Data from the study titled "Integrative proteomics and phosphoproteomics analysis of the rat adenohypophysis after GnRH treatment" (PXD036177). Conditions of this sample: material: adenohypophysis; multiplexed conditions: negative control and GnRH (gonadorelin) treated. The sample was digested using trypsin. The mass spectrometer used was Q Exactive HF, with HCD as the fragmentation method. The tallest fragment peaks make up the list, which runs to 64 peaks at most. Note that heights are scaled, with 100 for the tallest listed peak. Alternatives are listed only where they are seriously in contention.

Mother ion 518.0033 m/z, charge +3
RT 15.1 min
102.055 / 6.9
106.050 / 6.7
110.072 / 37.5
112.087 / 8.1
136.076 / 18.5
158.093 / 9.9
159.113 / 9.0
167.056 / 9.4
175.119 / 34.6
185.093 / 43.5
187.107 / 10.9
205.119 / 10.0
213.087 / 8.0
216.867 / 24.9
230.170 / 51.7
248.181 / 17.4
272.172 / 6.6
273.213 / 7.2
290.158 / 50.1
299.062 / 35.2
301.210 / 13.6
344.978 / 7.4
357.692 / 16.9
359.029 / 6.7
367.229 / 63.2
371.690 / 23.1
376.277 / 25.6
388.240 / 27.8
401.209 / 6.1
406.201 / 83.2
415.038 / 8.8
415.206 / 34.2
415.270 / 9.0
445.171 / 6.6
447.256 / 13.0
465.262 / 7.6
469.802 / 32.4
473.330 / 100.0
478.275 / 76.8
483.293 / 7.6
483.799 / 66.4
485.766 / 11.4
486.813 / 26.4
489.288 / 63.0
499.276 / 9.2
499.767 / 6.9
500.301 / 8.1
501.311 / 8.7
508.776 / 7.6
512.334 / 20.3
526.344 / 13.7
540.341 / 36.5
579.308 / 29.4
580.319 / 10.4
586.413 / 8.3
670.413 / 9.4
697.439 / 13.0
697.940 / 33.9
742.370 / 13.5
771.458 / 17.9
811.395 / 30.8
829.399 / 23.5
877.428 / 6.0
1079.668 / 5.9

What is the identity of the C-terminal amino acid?
K, that is, lysine.

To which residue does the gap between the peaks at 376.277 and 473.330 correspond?
The separation is 97.053, consistent with proline (P) at residue mass 97.053.

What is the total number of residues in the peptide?
7 residues in total.

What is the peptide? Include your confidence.
(tmt)-K(tmt)QNHLPK(tmt)
Assignment confidence: 0.99

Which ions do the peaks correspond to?
110.072: imm. H
230.170: intact tag
376.277: y1
415.270: b3^2+
473.330: y2
483.293: y6^2+
483.799: b4^2+
512.334: p-NH3^3+
540.341: b5^2+
586.413: y3
1079.668: b5

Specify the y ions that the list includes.
y1, y2, y3 and y6.

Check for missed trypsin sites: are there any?
1 found, after K1.

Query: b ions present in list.
b3, b4 and b5.